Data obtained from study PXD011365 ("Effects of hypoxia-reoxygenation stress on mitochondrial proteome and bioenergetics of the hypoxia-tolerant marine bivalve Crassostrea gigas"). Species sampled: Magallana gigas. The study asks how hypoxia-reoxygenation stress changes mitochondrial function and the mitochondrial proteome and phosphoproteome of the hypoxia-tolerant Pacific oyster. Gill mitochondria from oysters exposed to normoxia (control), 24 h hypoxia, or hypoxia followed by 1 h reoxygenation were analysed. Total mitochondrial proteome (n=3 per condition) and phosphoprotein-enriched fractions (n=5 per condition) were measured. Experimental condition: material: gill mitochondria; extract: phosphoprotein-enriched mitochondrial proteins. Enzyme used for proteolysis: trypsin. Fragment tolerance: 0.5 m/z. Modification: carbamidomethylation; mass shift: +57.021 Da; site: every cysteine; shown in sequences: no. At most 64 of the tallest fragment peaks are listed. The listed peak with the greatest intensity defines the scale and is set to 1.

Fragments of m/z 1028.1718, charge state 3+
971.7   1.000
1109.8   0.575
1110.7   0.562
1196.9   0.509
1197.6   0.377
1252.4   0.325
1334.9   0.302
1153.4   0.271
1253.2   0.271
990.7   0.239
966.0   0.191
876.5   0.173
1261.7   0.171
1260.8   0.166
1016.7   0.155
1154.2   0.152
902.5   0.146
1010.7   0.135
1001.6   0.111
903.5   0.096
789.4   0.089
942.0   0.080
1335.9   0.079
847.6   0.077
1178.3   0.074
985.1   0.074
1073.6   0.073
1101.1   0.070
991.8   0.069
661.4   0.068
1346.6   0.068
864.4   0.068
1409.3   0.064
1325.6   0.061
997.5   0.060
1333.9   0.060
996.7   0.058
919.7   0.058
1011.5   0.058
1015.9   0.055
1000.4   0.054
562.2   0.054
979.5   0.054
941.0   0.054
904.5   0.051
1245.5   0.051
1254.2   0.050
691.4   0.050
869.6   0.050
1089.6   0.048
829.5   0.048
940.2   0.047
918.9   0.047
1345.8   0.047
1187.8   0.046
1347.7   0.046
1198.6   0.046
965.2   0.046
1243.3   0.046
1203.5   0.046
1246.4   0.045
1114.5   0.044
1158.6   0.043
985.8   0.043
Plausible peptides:
1. IGPFFQSSPQLEN(deam)QYTGDAVLQSYVHR [speculative]
2. IGPFFQSSPQLENQ(deam)YTGDAVLQSYVHR [speculative]
Localization is not certain.
Peak identities (first sequence):
  971.7 y(25)+++
  1109.8 y(19)++
  1196.9 y(21)++
  1334.9 y(23)++
  1153.4 y(20)++
  990.7 y(26)+++
  876.5 y(15)++
  902.5 y(7)
  1001.6 y(8)
  903.5 y(7) isotope
  789.4 y(6)
  661.4 y(5)
  864.4 b(8)
  562.2 b(5)
  941.0 y(16)++
  869.6 b(15)++
  1089.6 b(10)
  1345.8 y(12)